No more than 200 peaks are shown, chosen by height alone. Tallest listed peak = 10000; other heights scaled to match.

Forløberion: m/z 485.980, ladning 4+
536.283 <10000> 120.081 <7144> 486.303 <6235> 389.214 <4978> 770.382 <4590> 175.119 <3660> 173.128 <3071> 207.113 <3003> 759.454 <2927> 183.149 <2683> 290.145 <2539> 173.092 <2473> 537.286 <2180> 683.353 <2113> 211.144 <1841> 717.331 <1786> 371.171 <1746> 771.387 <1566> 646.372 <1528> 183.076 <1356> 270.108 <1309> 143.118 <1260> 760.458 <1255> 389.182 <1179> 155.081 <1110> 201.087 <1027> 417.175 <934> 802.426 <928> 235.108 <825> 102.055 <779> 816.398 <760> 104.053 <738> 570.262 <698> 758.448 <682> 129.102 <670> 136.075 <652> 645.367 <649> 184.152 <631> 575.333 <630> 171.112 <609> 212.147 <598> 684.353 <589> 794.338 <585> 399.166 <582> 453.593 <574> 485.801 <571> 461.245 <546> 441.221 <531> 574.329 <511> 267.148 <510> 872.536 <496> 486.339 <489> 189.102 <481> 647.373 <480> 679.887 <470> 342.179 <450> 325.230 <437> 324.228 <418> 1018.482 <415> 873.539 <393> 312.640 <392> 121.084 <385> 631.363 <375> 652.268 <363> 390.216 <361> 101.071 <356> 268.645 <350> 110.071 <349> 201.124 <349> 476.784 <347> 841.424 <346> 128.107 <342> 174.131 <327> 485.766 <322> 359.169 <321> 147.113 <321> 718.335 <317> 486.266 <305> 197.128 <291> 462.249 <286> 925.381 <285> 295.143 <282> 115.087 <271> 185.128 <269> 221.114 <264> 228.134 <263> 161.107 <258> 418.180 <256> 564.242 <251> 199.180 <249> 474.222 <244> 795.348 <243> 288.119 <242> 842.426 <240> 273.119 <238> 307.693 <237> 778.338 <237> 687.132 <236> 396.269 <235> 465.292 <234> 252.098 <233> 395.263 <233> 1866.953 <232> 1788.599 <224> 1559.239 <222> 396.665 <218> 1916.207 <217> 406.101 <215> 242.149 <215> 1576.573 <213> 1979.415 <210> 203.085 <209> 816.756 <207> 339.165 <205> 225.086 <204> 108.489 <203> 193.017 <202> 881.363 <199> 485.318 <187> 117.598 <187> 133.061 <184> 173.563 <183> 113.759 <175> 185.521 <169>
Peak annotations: 102.06: immonium E, 104.05: immonium M, 110.07: immonium H, 120.08: immonium F, 121.08: immonium F isotope, 173.13: a2, 174.13: a2 isotope, 175.12: y1, 201.12: b2, 221.11: y3++, 242.15: int VAA, 359.17: y5++, 441.22: y3, 474.22: y7++, 570.26: y4, 717.33: y5, 718.34: y5 isotope, 816.40: y6, 1018.48: y8
Best hit: TVGEHDNVAAMVFEHER (95%)
Mods: none
Backbone bonds with an ion: 8 of 16
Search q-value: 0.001
Observed mass: 1939.891 Da
Termini: one end was not made by the enzyme

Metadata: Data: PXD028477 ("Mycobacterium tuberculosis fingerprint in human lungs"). The study's record names Homo sapiens and Mycobacterium tuberculosis H37Rv. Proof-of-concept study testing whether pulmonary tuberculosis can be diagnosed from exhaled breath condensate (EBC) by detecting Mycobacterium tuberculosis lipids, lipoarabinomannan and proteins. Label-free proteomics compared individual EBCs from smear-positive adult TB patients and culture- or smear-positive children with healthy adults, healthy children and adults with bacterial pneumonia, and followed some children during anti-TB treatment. The sample: material: exhaled breath condensate; extract: total protein, trypsin digest. Digested with trypsin. Source instrument: Q Exactive HF-X.